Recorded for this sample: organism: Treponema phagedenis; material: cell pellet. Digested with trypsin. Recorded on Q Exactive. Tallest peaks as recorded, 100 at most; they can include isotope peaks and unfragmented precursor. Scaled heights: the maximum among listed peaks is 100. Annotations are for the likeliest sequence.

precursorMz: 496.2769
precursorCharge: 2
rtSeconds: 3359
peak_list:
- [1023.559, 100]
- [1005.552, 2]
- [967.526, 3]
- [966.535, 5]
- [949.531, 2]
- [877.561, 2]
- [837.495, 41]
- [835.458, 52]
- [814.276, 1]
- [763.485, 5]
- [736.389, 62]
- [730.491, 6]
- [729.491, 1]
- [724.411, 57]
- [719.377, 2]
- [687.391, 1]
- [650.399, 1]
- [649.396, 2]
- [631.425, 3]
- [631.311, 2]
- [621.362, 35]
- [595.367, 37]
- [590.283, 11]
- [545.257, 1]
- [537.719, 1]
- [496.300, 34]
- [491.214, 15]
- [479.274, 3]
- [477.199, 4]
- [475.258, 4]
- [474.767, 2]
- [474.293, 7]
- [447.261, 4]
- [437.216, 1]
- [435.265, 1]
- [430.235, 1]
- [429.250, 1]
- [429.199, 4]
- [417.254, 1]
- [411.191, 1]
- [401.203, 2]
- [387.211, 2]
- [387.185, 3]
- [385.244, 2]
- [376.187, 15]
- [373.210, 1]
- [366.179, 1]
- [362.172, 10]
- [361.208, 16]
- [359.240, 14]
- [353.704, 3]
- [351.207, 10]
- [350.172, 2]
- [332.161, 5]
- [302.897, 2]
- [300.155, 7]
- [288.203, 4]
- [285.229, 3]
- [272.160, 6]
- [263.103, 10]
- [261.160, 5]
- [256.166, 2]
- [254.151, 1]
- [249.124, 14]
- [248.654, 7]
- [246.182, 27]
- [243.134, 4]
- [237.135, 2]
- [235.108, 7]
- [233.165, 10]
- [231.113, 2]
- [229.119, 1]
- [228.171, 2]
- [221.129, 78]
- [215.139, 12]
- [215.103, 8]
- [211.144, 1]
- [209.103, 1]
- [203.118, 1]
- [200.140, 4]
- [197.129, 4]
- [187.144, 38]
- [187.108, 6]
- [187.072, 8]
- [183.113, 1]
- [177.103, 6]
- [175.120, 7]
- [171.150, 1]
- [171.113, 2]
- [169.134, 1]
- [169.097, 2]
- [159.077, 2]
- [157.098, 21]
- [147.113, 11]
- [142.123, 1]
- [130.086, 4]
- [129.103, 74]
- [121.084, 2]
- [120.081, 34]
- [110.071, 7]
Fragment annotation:
mz,ion
147.113,y1+ +K
246.182,y2+ +V
361.208,y3+ +D
474.293,y4+ +I
621.362,y5+ +F
736.389,y6+ +D
835.458,y7+ +V
157.098,b2+ +GV
256.166,b3+ +V
130.086,y1-NH3+
129.103,a2+
228.171,a3+
362.172,int. VDF
376.187,int. DFI
475.258,int. VDFI
491.214,int. DFID
120.081,imm(F)
121.084,imm(F) M+1
Proposed sequence: GVVDFIDVK [99%]
Molecular formula: C46H74N10O14
Error: +0.7 ppm
Cleavages seen: 7 of 8
Neutral mass: 990.539 Da
Residues whose order the peaks leave open: G1-V2
Another precursor seems to contribute: TFTLGEIEVHALR (3+, m/z 495.94): y1+ 175.120, b2+ 249.124, y2+ 288.203, b3+ 350.172, y3+ 359.240, y4+ 496.300, y5+ 595.367, y6+ 724.411, y7+ 837.495, y8+ 966.535, y9+ 1023.559